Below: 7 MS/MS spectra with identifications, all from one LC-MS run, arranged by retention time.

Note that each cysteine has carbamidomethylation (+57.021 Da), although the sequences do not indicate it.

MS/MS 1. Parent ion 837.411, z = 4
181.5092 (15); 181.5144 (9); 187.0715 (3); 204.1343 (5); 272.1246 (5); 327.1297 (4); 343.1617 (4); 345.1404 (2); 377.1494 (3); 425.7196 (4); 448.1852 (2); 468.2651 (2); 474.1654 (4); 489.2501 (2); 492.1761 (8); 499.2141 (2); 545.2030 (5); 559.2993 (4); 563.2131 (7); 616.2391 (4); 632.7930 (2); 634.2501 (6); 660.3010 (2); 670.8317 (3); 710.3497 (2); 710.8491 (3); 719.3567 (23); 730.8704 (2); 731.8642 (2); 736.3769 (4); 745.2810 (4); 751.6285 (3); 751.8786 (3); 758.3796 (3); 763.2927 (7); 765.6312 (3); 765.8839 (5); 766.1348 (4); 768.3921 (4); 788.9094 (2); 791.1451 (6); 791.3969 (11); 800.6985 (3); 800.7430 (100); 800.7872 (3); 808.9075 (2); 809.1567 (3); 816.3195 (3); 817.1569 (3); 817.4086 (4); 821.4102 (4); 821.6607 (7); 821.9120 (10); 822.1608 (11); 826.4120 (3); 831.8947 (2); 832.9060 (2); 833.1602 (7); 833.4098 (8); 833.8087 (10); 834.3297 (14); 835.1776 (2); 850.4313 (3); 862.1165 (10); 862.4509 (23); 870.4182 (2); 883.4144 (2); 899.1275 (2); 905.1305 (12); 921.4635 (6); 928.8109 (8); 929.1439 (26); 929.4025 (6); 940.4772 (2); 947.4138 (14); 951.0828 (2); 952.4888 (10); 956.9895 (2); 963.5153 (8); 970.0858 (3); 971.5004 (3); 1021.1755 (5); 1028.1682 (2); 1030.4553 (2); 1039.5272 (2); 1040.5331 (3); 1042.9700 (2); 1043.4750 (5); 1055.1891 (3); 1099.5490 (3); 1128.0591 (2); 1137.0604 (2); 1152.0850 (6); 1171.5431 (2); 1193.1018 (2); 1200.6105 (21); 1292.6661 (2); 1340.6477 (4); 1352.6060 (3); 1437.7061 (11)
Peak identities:
204.1343 → y2
489.2501 → y5
1340.6477 → y13
670.8317 → y13(2+)
1437.7061 → y14
719.3567 → y14(2+)
921.4635 → y18(2+)
1039.5272 → y20(2+)
1152.0850 → y22(2+)
768.3921 → y22(3+)
1200.6105 → y23(2+)
800.7430 → y23(3+)
1292.6661 → y25(2+)
862.1165 → y25(3+)
905.1305 → y26(3+)
928.8109 → y27(3+)
952.4888 → y28(3+)
765.6312 → y30(4+)
187.0715 → b2
345.1404 → b4
492.1761 → b5
563.2131 → b6
634.2501 → b7
763.2927 → b8
834.3297 → b9
947.4138 → b10
710.3497 → y14-H2O(2+)
710.8491 → y14-NH3(2+)
327.1297 → b4-H2O
474.1654 → b5-H2O
499.2141 → b6-CH4SO
545.2030 → b6-H2O
616.2391 → b7-H2O
745.2810 → b8-H2O
816.3195 → b9-H2O
883.4144 → b10-CH4SO
929.4025 → b10-H2O
821.4102 → precursor-CH4SO(4+)
832.9060 → precursor-H2O(4+)
833.1602 → precursor-NH3(4+)
272.1246 → internal-AAE
343.1617 → internal-AAEA
377.1494 → internal-ATGM(ox)
559.2993 → internal-PPQHV
765.8839 → y30(4+) isotope
766.1348 → y30(4+) 2nd isotope
821.6607 → precursor-CH4SO(4+) isotope
821.9120 → precursor-CH4SO(4+) 2nd isotope
822.1608 → precursor-CH4SO(4+) 3rd isotope
833.4098 → precursor-NH3(4+) isotope
862.4509 → y25(3+) isotope
Call: DATGM(ox)AAEALPPQHVGPHLPPGGWRPSNPGMGK
Estimated confidence: 90%
Mods: oxidation on M5
Elemental formula: C146H224N44O43S2
Matched intensity: 68%

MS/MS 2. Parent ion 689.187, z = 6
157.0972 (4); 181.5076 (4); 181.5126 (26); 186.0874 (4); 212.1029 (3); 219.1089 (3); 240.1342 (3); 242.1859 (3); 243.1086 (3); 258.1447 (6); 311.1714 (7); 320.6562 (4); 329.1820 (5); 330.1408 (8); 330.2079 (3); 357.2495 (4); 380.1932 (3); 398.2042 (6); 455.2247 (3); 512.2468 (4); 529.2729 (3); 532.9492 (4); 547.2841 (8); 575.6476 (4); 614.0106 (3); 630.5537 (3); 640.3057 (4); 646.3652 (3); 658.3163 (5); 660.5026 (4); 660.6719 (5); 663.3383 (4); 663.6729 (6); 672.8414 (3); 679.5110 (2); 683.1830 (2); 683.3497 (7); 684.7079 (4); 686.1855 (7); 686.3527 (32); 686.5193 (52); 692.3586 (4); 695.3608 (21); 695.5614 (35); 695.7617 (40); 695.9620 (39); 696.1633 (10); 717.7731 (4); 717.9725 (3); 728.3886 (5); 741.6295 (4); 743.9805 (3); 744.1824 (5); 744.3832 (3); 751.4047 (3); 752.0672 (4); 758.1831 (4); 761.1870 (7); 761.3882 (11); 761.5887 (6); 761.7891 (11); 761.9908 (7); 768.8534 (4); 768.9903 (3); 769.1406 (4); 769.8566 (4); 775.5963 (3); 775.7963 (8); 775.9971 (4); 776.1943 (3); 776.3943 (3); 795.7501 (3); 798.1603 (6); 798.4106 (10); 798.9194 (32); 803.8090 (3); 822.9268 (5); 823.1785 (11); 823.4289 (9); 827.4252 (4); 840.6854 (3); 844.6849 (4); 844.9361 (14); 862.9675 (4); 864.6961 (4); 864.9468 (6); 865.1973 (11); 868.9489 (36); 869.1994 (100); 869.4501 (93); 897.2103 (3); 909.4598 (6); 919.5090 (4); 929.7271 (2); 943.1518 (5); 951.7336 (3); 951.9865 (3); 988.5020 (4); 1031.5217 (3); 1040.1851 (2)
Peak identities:
357.2495 → y3
330.2079 → y6(2+)
798.9194 → y15(2+)
532.9492 → y15(3+)
862.9675 → y16(2+)
575.6476 → y16(3+)
919.5090 → y17(2+)
646.3652 → y18(3+)
684.7079 → y19(3+)
728.3886 → y20(3+)
752.0672 → y21(3+)
909.4598 → y25(3+)
157.0972 → b2
258.1447 → b3
329.1820 → b4
658.3163 → b8
242.1859 → y2-H2O
240.1342 → b3-H2O
311.1714 → b4-H2O
398.2042 → b5-H2O
455.2247 → b6-H2O
512.2468 → b7-H2O
640.3057 → b8-H2O
686.1855 → precursor-H2O(6+)
686.3527 → precursor-NH3(6+)
686.5193 → precursor-NH3(6+) isotope
Call: VGTASGGQPSVVQHVDLDEAMDVLKPSPSNRPSDSSKPLK
Estimated confidence: 90%
Mods: none
Elemental formula: C175H289N51O62S
Matched intensity: 23%

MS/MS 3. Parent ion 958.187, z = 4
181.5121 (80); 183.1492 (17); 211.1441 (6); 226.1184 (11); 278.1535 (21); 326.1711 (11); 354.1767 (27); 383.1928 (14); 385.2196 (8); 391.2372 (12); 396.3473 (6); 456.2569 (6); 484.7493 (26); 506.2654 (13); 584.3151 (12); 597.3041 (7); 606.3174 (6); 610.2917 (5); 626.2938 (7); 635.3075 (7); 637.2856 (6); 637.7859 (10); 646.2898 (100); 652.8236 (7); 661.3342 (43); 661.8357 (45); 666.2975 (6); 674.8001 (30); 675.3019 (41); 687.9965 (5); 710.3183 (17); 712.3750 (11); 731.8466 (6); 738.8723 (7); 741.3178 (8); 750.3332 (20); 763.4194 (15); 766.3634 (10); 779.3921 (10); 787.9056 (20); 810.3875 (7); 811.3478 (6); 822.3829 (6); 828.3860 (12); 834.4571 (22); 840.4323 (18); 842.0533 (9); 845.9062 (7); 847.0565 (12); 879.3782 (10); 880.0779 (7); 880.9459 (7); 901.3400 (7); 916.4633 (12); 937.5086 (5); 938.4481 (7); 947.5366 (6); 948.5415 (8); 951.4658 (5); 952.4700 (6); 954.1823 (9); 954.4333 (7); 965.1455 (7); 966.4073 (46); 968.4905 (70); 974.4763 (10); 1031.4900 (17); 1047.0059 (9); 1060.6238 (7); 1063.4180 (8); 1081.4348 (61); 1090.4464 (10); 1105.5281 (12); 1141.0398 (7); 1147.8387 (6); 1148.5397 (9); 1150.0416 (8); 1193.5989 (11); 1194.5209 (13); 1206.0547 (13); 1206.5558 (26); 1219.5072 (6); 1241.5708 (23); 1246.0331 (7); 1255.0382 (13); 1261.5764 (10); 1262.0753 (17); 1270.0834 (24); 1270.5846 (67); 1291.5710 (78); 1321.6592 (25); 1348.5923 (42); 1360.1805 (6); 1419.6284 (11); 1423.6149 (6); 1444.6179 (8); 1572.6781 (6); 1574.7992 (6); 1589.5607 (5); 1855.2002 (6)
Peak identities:
278.1535 → y2
391.2372 → y3
506.2654 → y4
635.3075 → y5
750.3332 → y6
879.3782 → y7
966.4073 → y8
1081.4348 → y9
1194.5209 → y10
1291.5710 → y11
646.2898 → y11(2+)
1348.5923 → y12
674.8001 → y12(2+)
1419.6284 → y13
710.3183 → y13(2+)
811.3478 → y15(2+)
1255.0382 → y23(2+)
385.2196 → b3
456.2569 → b4
584.3151 → b5
712.3750 → b6
840.4323 → b7
968.4905 → b8
484.7493 → b8(2+)
1193.5989 → b10
597.3041 → b10(2+)
1321.6592 → b11
661.3342 → b11(2+)
1574.7992 → b14
787.9056 → b14(2+)
880.9459 → b15(2+)
916.4633 → b16(2+)
1031.4900 → b18(2+)
1148.5397 → b20(2+)
1206.0547 → b21(2+)
1241.5708 → b22(2+)
1270.0834 → b23(2+)
1063.4180 → y9-H2O
637.2856 → y11-H2O(2+)
1246.0331 → y23-H2O(2+)
951.4658 → b8-NH3
652.8236 → b11-NH3(2+)
779.3921 → b14-NH3(2+)
1261.5764 → b23-NH3(2+)
183.1492 → internal-PL-CO
211.1441 → internal-PL
226.1184 → internal-QP
326.1711 → internal-PLD
354.1767 → internal-QQP
383.1928 → internal-GPLD
626.2938 → internal-PGVWAD
661.8357 → b11(2+) isotope
675.3019 → y12(2+) isotope
952.4700 → b8-NH3 isotope
1206.5558 → b21(2+) isotope
1262.0753 → b23-NH3(2+) isotope
1270.5846 → b23(2+) isotope
Call: KQQAQQQQPQQPGVWADDFSDAGPLDSEDEDIMK
Estimated confidence: 99%
Mods: none
Elemental formula: C162H245N45O61S
Matched intensity: 75%

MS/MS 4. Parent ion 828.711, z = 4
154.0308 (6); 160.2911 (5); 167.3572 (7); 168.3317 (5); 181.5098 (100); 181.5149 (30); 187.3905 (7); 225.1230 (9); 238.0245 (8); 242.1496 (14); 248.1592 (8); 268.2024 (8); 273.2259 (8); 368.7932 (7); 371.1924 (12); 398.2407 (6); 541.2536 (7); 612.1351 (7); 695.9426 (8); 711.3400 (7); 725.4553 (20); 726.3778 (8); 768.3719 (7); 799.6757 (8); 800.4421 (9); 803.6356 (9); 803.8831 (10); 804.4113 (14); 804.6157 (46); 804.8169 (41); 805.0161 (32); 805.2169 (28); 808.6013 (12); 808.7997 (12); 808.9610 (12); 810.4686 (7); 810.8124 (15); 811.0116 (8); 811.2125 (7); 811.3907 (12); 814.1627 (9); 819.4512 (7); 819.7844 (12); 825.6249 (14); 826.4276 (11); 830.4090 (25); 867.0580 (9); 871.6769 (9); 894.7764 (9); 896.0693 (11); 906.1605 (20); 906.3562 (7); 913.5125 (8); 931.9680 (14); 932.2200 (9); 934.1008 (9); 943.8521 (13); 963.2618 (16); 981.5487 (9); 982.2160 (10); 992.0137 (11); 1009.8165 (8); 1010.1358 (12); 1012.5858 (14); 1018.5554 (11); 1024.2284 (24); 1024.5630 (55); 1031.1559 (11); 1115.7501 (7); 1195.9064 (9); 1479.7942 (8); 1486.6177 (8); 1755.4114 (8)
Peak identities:
248.1592 → y2
725.4553 → y7
913.5125 → y9
1012.5858 → y10
808.9610 → y16(2+)
1024.2284 → y28(3+)
242.1496 → b2
371.1924 → b3
800.4421 → b21(3+)
819.4512 → b22(3+)
225.1230 → b2-NH3
819.7844 → b22(3+) isotope
1024.5630 → y28(3+) isotope
Call: LQELLIEEDRWAAKPLSGHLVGMPIGPLTK
Estimated confidence: 90%
Mods: none
Elemental formula: C151H247N39O42S
Matched intensity: 20%

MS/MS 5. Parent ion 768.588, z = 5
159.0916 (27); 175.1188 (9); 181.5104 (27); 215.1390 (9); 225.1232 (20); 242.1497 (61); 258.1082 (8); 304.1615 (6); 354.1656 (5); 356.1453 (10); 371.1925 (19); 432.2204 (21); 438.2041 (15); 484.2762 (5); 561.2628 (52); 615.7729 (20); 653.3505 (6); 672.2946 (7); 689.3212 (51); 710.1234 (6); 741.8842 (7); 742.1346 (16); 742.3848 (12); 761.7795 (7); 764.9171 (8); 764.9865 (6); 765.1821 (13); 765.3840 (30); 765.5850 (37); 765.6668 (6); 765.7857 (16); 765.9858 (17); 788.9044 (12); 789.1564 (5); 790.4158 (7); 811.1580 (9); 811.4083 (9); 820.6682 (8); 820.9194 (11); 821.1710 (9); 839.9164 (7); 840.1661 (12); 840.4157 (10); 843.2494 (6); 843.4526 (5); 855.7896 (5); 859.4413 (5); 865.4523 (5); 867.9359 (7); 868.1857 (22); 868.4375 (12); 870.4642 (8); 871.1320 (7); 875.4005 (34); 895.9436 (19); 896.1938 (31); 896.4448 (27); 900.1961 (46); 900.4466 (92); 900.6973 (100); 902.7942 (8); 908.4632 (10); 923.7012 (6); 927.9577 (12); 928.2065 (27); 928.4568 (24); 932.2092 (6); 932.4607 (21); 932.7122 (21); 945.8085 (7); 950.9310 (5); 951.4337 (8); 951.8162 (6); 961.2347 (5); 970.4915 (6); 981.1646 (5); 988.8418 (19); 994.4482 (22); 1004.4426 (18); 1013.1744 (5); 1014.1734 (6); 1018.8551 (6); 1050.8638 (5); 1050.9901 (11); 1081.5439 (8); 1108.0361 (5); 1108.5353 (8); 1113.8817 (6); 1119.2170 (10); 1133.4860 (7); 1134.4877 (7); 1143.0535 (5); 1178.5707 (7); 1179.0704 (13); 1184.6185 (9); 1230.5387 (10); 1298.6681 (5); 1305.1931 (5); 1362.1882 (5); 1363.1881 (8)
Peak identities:
175.1188 → y1
304.1615 → y2
432.2204 → y3
561.2628 → y4
689.3212 → y5
875.4005 → y6
438.2041 → y6(2+)
1004.4426 → y7
1133.4860 → y8
1230.5387 → y9
615.7729 → y9(2+)
950.9310 → y14(2+)
994.4482 → y15(2+)
1050.9901 → y16(2+)
1143.0535 → y18(2+)
1178.5707 → y19(2+)
1119.2170 → y28(3+)
242.1497 → b2
371.1925 → b3
484.2762 → b4
900.4466 → b8
1305.1931 → b23(2+)
870.4642 → b23(3+)
988.8418 → b26(3+)
1050.8638 → b27(3+)
672.2946 → y5-NH3
225.1232 → b2-NH3
354.1656 → b3-NH3
764.9865 → precursor-H2O(5+)
765.1821 → precursor-NH3(5+)
258.1082 → internal-QE
356.1453 → internal-PEE
159.0916 → imm W
765.3840 → precursor-NH3(5+) isotope
765.5850 → precursor-NH3(5+) 2nd isotope
765.7857 → precursor-NH3(5+) 3rd isotope
951.4337 → y14(2+) isotope
1134.4877 → y8 isotope
1179.0704 → y19(2+) isotope
Call: IQELDGMLNDKLIAALISHRETFPEEWQEQER
Estimated confidence: 99%
Mods: none
Elemental formula: C168H264N46O55S
Matched intensity: 49%

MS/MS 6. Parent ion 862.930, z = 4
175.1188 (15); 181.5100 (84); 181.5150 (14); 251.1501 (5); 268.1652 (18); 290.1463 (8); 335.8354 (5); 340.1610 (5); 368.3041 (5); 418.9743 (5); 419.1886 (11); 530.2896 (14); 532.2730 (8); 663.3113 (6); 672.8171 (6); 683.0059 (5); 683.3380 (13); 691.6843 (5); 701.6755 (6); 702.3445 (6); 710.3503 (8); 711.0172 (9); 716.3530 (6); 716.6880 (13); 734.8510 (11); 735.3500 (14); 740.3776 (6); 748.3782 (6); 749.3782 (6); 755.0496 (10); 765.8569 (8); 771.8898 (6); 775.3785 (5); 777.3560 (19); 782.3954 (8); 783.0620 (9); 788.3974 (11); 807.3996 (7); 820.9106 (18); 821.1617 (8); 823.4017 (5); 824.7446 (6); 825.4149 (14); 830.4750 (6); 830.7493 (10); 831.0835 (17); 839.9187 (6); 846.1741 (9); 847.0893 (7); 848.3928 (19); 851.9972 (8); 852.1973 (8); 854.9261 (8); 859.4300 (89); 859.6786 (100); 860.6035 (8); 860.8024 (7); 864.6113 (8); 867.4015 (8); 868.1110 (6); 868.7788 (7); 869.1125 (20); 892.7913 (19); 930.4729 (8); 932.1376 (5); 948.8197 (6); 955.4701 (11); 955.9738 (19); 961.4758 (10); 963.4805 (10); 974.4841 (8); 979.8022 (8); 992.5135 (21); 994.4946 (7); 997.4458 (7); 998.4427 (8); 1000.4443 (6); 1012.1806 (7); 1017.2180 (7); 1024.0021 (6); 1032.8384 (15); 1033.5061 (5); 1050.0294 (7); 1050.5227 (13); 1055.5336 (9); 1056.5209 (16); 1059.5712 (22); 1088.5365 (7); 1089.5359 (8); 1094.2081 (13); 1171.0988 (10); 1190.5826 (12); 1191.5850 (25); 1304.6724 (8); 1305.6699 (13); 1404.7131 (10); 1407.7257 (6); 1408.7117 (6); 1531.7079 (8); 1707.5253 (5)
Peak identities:
175.1188 → y1
290.1463 → y2
419.1886 → y3
532.2730 → y4
663.3113 → y5
777.3560 → y6
848.3928 → y7
961.4758 → y8
1089.5359 → y9
1190.5826 → y10
1404.7131 → y12
997.4458 → b9
268.1652 → b3-H2O
998.4427 → b9 isotope
Call: ATLADHEQMLGGKDPLMVHTLTQLANMLEDR
Estimated confidence: 90%
Mods: none
Elemental formula: C146H242N42O48S3
Matched intensity: 13%

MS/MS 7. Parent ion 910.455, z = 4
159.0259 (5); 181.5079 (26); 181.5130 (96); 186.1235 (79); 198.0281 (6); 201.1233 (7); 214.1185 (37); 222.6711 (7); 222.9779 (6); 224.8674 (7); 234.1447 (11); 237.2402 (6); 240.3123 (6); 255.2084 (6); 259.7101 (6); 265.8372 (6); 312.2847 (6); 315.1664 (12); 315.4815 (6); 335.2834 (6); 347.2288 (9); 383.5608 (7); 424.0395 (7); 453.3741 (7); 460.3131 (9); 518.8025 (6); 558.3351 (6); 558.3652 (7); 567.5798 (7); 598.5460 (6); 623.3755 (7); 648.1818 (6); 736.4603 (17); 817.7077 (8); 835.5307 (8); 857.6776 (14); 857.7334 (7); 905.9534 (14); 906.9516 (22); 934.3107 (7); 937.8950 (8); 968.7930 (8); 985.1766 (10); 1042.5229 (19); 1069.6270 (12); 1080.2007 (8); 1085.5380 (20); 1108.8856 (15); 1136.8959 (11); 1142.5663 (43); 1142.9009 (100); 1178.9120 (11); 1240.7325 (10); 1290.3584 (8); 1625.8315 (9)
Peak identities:
234.1447 → y2
347.2288 → y3
460.3131 → y4
623.3755 → y5
736.4603 → y6
835.5307 → y7
1069.6270 → y9
1108.8856 → y29(3+)
1142.5663 → y30(3+)
214.1185 → b2
315.1664 → b3
186.1235 → a2
905.9534 → precursor-H2O(4+)
1142.9009 → y30(3+) isotope
Call: NVTAEGDDERNDFEETHKIQAGIFSVLYILSK
Estimated confidence: 90%
Mods: none
Elemental formula: C160H248N42O55
Matched intensity: 45%

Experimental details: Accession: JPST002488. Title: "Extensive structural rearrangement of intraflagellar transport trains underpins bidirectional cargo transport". The sample was taken from Chlamydomonas reinhardtii. Sample details: strain: CC-4422 (dhc1b-3, mt+); genotype: dhc1b-3 temperature-sensitive dynein-2 heavy chain mutant; material: cilia; treatment: 34 °C for 10 hours, in situ DSSO cross-linking; medium: Tris-acetate-phosphate (TAP); extract: DSSO cross-linked peptides, size exclusion chromatography fraction; fraction: SEC A4. Proteolysis was carried out with trypsin. Instrument = Orbitrap Eclipse.